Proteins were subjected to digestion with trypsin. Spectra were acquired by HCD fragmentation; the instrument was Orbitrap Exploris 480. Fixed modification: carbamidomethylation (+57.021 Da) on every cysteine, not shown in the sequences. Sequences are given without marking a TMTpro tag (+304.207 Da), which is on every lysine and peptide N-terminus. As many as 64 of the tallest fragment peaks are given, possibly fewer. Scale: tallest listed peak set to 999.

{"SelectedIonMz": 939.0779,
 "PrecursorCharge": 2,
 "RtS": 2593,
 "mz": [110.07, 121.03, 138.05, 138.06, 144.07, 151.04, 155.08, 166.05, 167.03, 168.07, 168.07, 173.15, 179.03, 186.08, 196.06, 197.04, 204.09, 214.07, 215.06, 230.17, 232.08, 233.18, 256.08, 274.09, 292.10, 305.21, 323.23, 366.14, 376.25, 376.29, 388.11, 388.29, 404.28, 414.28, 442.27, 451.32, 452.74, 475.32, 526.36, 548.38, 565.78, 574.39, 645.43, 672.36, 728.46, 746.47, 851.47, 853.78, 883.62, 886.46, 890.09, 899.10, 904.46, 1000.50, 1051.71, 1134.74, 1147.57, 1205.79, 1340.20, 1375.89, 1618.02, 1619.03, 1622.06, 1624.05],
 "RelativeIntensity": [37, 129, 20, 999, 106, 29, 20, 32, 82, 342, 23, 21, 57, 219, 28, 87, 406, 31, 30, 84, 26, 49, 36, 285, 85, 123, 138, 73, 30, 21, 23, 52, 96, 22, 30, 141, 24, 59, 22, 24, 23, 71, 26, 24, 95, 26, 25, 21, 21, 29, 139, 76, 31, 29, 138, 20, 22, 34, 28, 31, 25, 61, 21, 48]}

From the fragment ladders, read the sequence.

The precursor, m/z 939.0779 with charge state 2+, has neutral mass 1876.141 Da.

The y-ion series, read from the C-terminus, with a start of 19.018 (water plus a proton):
y1 451.32: +432.30 = K(+304.21)
y2 883.62: +432.30 = K(+304.21)
y4 1051.71: +168.09 = a gap that could be A + P
What is left from the last y ion to MH+: 825.44 = an unresolved gap

b series | from N-terminus | start H+ (1.007):
b1 404.28: +403.27 = V with the terminal +304.21
b2 475.32: +71.04 = A
b3 574.39: +99.07 = V
b4 645.43: +71.04 = A

Between the cleavages of b 645.43 and y 1051.71, by the precursor mass: 181.02 = T(+79.97)

Putting the steps together: VAVAT(ph)[gap 168.09]KK. This is not a full sequence.

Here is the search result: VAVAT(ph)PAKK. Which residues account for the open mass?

PA weighs 168.090, for the gap of 168.09.
Its calculated mass is 1876.137 Da, and the precursor gives 1876.141.

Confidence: 99%
Labelled peaks: {"tag ion": 305.21, "a1": 376.29, "b1": 404.28, "y1": 451.32, "b2": 475.32, "y4(2+)": 526.36, "b3": 574.39, "b4": 645.43, "b5-98": 728.46, "y2": 883.62, "precursor-98(2+)": 890.09, "y4": 1051.71, "y5-98": 1134.74, "y6-98": 1205.79, "y8-98": 1375.89}